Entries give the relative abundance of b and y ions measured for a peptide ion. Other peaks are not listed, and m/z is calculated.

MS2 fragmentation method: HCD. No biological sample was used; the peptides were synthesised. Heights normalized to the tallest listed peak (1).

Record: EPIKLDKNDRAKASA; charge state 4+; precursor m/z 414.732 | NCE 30
- 177.09  0.32 y2
- 302.18  0.18 y6(2+)
- 320.85  0.11 y9(3+)
- 340.19  0.02 b3
- 359.19  0.09 y10(3+)
- 359.70  0.05 y7(2+)
- 376.22  0.05 y4
- 396.88  0.16 y11(3+)
- 416.72  0.45 y8(2+)
- 439.58  1.00 y12(3+)
- 477.28  0.30 y13(3+)
- 480.76  0.61 y9(2+)
- 493.95  0.07 b13(3+)
- 509.63  0.18 y14(3+)
- 522.96  0.48 b14(3+)
- 538.28  0.66 y10(2+)
- 594.82  0.66 y11(2+)
- 603.36  0.02 y6
- 658.87  0.18 y12(2+)
- 696.39  0.11 b6
- 718.38  0.02 y7
- 832.43  0.05 y8

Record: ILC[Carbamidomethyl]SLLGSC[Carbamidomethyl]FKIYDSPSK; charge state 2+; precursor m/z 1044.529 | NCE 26
- 227.18  0.07 b2
- 331.20  0.34 y3
- 387.21  0.07 b3
- 418.23  1.00 y4
- 474.24  0.18 b4
- 533.26  0.08 y5
- 587.32  0.45 b5
- 696.32  0.28 y6
- 700.41  0.19 b6
- 751.37  0.09 y13(2+)
- 809.40  0.09 y7
- 851.43  0.07 y15(2+)
- 931.44  0.73 y16(2+)
- 937.50  0.10 y8
- 987.99  0.08 y17(2+)
- 1244.60  0.06 y10
- 1331.63  0.19 y11
- 1388.65  0.73 y12
- 1392.74  0.10 b12
- 1501.74  0.27 y13
- 1555.80  0.06 b13
- 1670.83  0.20 b14

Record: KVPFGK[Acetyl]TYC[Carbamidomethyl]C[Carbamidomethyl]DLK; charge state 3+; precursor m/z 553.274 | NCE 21
- 147.11  0.06 y1
- 228.17  0.22 b2
- 260.20  0.11 y2
- 325.22  0.02 b3
- 348.15  0.08 y5(2+)
- 350.21  0.28 b6(2+)
- 375.22  0.02 y3
- 400.74  0.24 b7(2+)
- 429.68  0.24 y6(2+)
- 480.20  0.22 y7(2+)
- 482.27  0.08 b8(2+)
- 529.31  0.04 b5
- 535.25  0.16 y4
- 562.28  0.05 b9(2+)
- 565.25  0.08 y8(2+)
- 593.77  0.08 y9(2+)
- 642.30  0.01 b10(2+)
- 667.30  0.07 y10(2+)
- 695.29  0.62 y5
- 715.83  1.00 y11(2+)
- 756.35  0.11 b12(2+)
- 765.36  0.05 y12(2+)
- 800.47  0.19 b7
- 858.35  0.50 y6
- 959.40  0.47 y7
- 963.53  0.05 b8
- 1186.52  0.02 y9

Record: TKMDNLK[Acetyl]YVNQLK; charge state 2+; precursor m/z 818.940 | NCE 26
- 147.11  0.33 y1
- 230.15  0.78 b2
- 260.20  0.32 y2
- 361.19  0.40 b3
- 476.22  0.36 b4
- 502.30  0.60 y4
- 601.37  0.35 y5
- 689.35  0.14 b11(2+)
- 703.34  0.31 b6
- 764.43  0.77 y6
- 768.42  0.43 y12(2+)
- 873.45  0.46 b7
- 934.54  0.61 y7
- 1036.51  0.11 b8
- 1047.62  0.15 y8
- 1135.58  0.35 b9
- 1161.66  0.44 y9
- 1276.69  0.60 y10
- 1377.68  0.15 b11
- 1407.73  1.00 y11

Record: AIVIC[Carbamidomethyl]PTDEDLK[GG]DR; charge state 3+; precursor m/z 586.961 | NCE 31
- 175.12  0.06 y1
- 185.13  0.46 b2
- 284.20  0.21 b3
- 290.15  0.07 y2
- 323.19  0.01 y4(2+)
- 397.28  0.03 b4
- 532.28  0.15 y3
- 553.26  0.04 y8(2+)
- 601.79  0.74 y9(2+)
- 645.37  0.12 y4
- 681.80  1.00 y10(2+)
- 738.34  0.04 y11(2+)
- 760.39  0.13 y5
- 787.88  0.03 y12(2+)
- 889.44  0.13 y6
- 1004.46  0.18 y7
- 1105.51  0.16 y8
- 1202.56  0.68 y9
- 1362.60  0.06 y10

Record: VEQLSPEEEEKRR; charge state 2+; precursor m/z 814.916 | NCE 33
- 175.12  0.70 y1
- 229.12  0.28 b2
- 357.18  0.98 b3
- 459.32  0.25 y3
- 470.26  0.19 b4
- 536.77  0.36 y8(2+)
- 557.29  0.15 b5
- 580.29  0.44 y9(2+)
- 588.36  0.11 y4
- 636.83  0.20 y10(2+)
- 700.86  1.00 y11(2+)
- 717.40  0.19 y5
- 765.38  0.17 y12(2+)
- 846.44  0.19 y6
- 1072.54  0.49 y8
- 1159.57  0.29 y9
- 1272.65  0.11 y10
- 1454.71  0.26 b12

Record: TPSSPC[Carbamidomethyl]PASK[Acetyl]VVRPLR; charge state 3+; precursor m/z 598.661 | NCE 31
- 175.12  0.03 y1
- 199.11  0.09 b2
- 286.14  0.03 b3
- 373.17  0.04 b4
- 385.26  0.02 y3
- 582.86  0.32 y10(2+)
- 662.88  0.11 y11(2+)
- 711.41  1.00 y12(2+)
- 754.92  0.27 y13(2+)
- 798.44  0.54 y14(2+)
- 846.96  0.06 y15(2+)
- 1164.72  0.02 y10

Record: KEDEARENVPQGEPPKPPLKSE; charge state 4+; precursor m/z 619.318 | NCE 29
- 148.06  0.27 y1
- 235.09  0.38 y2
- 258.14  0.03 b2
- 335.69  0.43 y6(2+)
- 363.19  0.08 y3
- 373.17  0.05 b3
- 432.88  0.03 b11(3+)
- 468.59  0.05 y13(3+)
- 486.72  0.08 b8(2+)
- 496.79  1.00 y9(2+)
- 536.26  0.43 b9(2+)
- 573.32  0.14 y5
- 584.78  0.11 b10(2+)
- 634.65  0.05 b17(3+)
- 648.81  0.16 b11(2+)
- 658.35  0.03 y18(3+)
- 670.38  0.78 y6
- 677.32  0.27 b12(2+)
- 701.37  0.03 y19(3+)
- 702.38  0.14 y13(2+)
- 704.70  0.11 b19(3+)
- 729.35  0.05 b6
- 739.71  0.11 y20(3+)
- 741.84  0.92 b13(2+)
- 747.39  0.22 b20(3+)
- 782.72  0.30 y21(3+)
- 790.37  0.08 b14(2+)
- 798.47  0.03 y7
- 895.52  0.11 y8
- 902.94  0.08 b16(2+)
- 992.58  0.22 y9
- 1056.54  0.03 b19(2+)
- 1071.51  0.16 b9
- 1178.64  0.03 y11

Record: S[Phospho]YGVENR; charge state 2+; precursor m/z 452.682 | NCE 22
- 175.12  0.03 y1
- 259.14  0.01 y4(2+)
- 287.65  0.02 y5(2+)
- 289.16  0.14 y2
- 331.07  0.09 b2
- 369.18  0.07 y6(2+)
- 388.09  0.08 b3
- 418.20  0.47 y3
- 487.16  0.02 b4
- 517.27  0.60 y4
- 574.29  1.00 y5
- 737.36  0.14 y6

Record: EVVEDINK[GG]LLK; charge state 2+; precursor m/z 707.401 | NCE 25
- 147.11  0.23 y1
- 229.12  0.62 b2
- 260.20  0.17 y2
- 328.19  0.21 b3
- 373.28  0.12 y3
- 457.23  0.10 b4
- 479.29  0.02 y7(2+)
- 543.81  0.14 y8(2+)
- 572.26  0.10 b5
- 593.35  1.00 y9(2+)
- 615.42  0.10 y4
- 642.88  0.08 y10(2+)
- 685.34  0.06 b6
- 729.46  0.39 y5
- 799.38  0.02 b7
- 842.55  0.23 y6
- 957.57  0.61 y7
- 1041.52  0.05 b8
- 1086.62  0.84 y8
- 1154.61  0.07 b9
- 1185.68  0.51 y9
- 1267.69  0.14 b10